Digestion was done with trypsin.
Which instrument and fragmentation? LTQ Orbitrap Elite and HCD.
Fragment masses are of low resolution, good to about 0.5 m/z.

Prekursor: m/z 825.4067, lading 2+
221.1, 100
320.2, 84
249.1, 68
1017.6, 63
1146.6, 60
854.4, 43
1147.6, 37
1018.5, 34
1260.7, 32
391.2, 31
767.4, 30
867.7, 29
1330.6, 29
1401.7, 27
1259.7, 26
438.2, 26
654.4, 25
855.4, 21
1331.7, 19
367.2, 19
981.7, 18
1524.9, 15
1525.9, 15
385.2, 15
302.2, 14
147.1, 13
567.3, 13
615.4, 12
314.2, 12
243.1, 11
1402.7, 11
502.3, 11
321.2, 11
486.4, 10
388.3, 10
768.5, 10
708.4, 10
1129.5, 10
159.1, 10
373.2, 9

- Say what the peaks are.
  147.1 y(1) +K | 367.2 y(3) +GY | 438.2 y(4) +A | 567.3 y(5) +E | 654.4 y(6) +S | 767.4 y(7) +L | 854.4 y(8) +S | 1017.6 y(9) +Y | 1146.6 y(10) +E | 1259.7 y(11) +L | 1330.6 y(12) +A | 1401.7 y(13) +A | 249.1 b(2) +TF | 320.2 b(3) +A | 391.2 b(4) +A | 1129.5 y(10)-NH3 | 302.2 b(3)-H2O | 373.2 b(4)-H2O | 486.4 b(5)-H2O | 615.4 b(6)-H2O | 221.1 a(2) | 768.5 y(7) M+1 | 855.4 y(8) M+1 | 1018.5 y(9) M+1 | 1147.6 y(10) M+1 | 1331.7 y(12) M+1 | 1402.7 y(13) M+1

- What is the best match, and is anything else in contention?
  - TFAALEYSLSEAGYK (secure, 99%)